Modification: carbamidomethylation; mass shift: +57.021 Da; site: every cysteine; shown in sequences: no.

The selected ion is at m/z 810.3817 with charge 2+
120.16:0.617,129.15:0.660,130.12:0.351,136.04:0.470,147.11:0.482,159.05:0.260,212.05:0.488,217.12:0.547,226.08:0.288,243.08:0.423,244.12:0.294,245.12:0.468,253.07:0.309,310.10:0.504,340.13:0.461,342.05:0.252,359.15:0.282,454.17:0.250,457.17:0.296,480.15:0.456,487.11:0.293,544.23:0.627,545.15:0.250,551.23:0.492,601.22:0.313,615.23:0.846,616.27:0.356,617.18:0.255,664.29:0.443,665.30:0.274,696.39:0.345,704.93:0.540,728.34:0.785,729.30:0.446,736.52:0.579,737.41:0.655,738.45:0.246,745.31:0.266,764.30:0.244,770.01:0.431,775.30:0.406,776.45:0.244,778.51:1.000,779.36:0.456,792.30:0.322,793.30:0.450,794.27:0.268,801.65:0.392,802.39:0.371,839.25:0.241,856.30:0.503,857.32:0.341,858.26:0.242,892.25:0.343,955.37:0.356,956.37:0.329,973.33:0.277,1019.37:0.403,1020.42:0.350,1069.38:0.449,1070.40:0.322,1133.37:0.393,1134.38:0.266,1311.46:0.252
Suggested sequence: FPNQNYQIASM(ox)YK - firm
Molecular formula: C73H106N18O22S | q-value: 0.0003 | Organism: Exaiptasia diaphana | Neutral mass: 1618.749 Da
Peak identities:
147.11  y1
310.10  y2
457.17  y3
544.23  y4
615.23  y5
728.34  y6
856.30  y7
1019.37  y8
1133.37  y9
245.12  b2
359.15  b3
487.11  b4
601.22  b5
764.30  b6
892.25  b7
129.15  y1-H2O
342.05  b3-NH3
217.12  a2
801.65  p-H2O^2+
136.04  imm(Y)
545.15  y4 isotope
616.27  y5 isotope
729.30  y6 isotope
857.32  y7 isotope
1134.38  y9 isotope

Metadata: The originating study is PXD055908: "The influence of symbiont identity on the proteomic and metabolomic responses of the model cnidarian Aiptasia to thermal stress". The origin of the sample is Exaiptasia diaphana. Sample conditions: material: host tissue fraction (symbionts removed). Proteins were proteolysed with trypsin. Instrument used: Orbitrap Fusion Lumos. Fragmentation used: HCD. Low-resolution MS/MS; allow 0.5 m/z on fragment masses.